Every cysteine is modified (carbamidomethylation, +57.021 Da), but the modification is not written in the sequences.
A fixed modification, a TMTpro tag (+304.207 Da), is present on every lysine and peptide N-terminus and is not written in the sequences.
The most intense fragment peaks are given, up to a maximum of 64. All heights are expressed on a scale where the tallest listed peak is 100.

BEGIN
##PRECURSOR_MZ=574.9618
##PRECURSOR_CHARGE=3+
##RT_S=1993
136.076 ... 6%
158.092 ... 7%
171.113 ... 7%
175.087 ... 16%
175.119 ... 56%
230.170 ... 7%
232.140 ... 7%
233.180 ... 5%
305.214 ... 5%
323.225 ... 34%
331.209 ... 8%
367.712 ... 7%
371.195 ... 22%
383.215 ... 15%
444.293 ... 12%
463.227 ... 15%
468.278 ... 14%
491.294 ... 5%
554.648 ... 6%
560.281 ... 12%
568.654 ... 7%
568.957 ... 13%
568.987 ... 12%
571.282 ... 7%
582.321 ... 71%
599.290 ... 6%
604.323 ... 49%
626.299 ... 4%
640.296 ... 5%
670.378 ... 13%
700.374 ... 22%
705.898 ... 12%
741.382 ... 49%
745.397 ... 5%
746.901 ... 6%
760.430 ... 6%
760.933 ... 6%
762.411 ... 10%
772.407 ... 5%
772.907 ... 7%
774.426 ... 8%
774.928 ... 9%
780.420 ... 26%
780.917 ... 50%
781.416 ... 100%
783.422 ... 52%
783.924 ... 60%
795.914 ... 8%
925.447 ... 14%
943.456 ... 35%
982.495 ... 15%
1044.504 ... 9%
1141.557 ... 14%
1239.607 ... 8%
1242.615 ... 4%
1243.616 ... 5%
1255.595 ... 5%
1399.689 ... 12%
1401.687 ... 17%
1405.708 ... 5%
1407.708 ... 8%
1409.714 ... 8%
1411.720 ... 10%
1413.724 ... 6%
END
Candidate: YNPTW(+15.99)HCIVGR
Certainty: 90%
Modifications: oxidation on W5 | Molecular formula: C71[13C]7H116N20[15N]2O20S | Calculated monoisotopic mass: 1721.8633 Da | Mass error: +0.2 ppm | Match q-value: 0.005 | Precursor neutral mass: 1721.864 Da | Order not fixed by the main ion series: none
Explained peaks: 136.076 -> immonium Y; 158.092 -> y1-17; 175.119 -> y1; 232.140 -> y2; 305.214 -> tag ion; 331.209 -> y3; 371.195 -> y6^2; 444.293 -> y4; 468.278 -> b1; 560.281 -> b6^2; 568.957 -> precursor-18^3; 571.282 -> y9^2; 582.321 -> b2; 604.323 -> y5; 640.296 -> b7^2; 741.382 -> y6; 762.411 -> b4-18; 780.420 -> b4; 943.456 -> y7; 982.495 -> b5; 1044.504 -> y8; 1141.557 -> y9; 1255.595 -> y10

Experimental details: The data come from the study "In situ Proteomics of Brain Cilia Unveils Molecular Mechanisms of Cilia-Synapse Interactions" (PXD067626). This sample is of Mus musculus origin. Sample details: extract: streptavidin-enriched biotinylated proteins; fraction: fraction 10. Proteins were proteolysed with trypsin. Precursors were fragmented using HCD.